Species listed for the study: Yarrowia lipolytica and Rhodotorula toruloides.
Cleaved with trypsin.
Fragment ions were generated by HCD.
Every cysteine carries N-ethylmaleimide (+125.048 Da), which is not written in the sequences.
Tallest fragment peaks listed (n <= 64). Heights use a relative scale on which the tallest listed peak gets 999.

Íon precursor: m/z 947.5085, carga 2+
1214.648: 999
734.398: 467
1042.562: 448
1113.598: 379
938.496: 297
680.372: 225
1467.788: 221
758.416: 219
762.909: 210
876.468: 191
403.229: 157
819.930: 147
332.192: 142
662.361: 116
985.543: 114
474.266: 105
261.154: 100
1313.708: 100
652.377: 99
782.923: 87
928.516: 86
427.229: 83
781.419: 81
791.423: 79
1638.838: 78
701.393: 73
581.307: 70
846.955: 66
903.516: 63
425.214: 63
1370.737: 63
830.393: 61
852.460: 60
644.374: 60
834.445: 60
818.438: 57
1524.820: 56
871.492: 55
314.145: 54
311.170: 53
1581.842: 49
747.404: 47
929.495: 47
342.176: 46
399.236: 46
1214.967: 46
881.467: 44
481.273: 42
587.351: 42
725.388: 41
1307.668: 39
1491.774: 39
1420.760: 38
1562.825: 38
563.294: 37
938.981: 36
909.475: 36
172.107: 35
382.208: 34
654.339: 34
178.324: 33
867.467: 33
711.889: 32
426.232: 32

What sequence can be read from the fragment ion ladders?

From precursor m/z 947.5085 and charge 2+, the neutral mass comes to 1893.002 Da.

Start at 19.018 (water plus a proton) and follow the y series from the C-terminus:
y2 261.154: +242.136 = a gap consistent with E + L/I, or K + N
y3 332.192: +71.038 = A
y4 403.229: +71.037 = A
y5 474.266: +71.037 = A
y6 587.351: +113.085 = L/I
y7 644.374: +57.023 = G
y8 701.393: +57.019 = G
y9 758.416: +57.023 = G
y10 871.492: +113.076 = L/I
y11 928.516: +57.024 = G
y12 985.543: +57.027 = G
y13 1042.562: +57.019 = G
y14 1113.598: +71.036 = A
y15 1214.648: +101.050 = T
y16 1313.708: +99.060 = V
y17 1370.737: +57.029 = G
y18 1467.788: +97.051 = P
y19 1524.820: +57.032 = G
y20 1581.842: +57.022 = G
From the end of the y ladder to the whole peptide (MH+): 312.17 = an unresolved gap

Start at 1.007 (a proton) and follow the b series from the N-terminus:
b ion 427.229: +426.222 = an unresolved gap
b ion 581.307: +154.078 = a gap consistent with G + P
b ion 680.372: +99.065 = V
b ion 781.419: +101.047 = T
b ion 852.460: +71.041 = A
b ion 909.475: +57.015 = G
b ion 1307.668: +398.193 = an unresolved gap
b ion 1420.760: +113.092 = L/I
b ion 1562.825: +142.065 = maybe A + A
Taking water and the last b ion from MH+ leaves 313.17 = an unresolved gap

These singly charged ions give only part of the sequence: <312.17>GGPGVTAGGGLGGGLAAA<242.136>. Mass does not tell L from I, so L stands for either.

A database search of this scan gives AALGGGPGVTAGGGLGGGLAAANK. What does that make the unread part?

Gap 312.17 -> AALG (312.180)
Gap 242.136 -> NK (242.138)
Whole peptide: calculated 1893.007 Da, measured 1893.002.

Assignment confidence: confident
Ion assignments:
261.154  y2
311.170  int GPGV
332.192  y3
399.236  a6
403.229  y4
426.232  int PGVTA
427.229  b6
474.266  y5
563.294  b8-H2O
581.307  b8
587.351  y6
644.374  y7
652.377  a9
662.361  b9-H2O
680.372  b9
701.393  y8
725.388  y18-H2O²⁺
734.398  y18²⁺
758.416  y9
762.909  y19²⁺
781.419  b10
791.423  y20²⁺
819.930  y21²⁺
834.445  b11-H2O
852.460  b11
867.467  y22-H2O²⁺
871.492  y10
876.468  y22²⁺
909.475  b12
928.516  y11
938.496  precursor-H2O²⁺
985.543  y12
1042.562  y13
1113.598  y14
1214.648  y15
1307.668  b18
1313.708  y16
1370.737  y17
1420.760  b19
1467.788  y18
1491.774  b20
1524.820  y19
1562.825  b21
1581.842  y20
1638.838  y21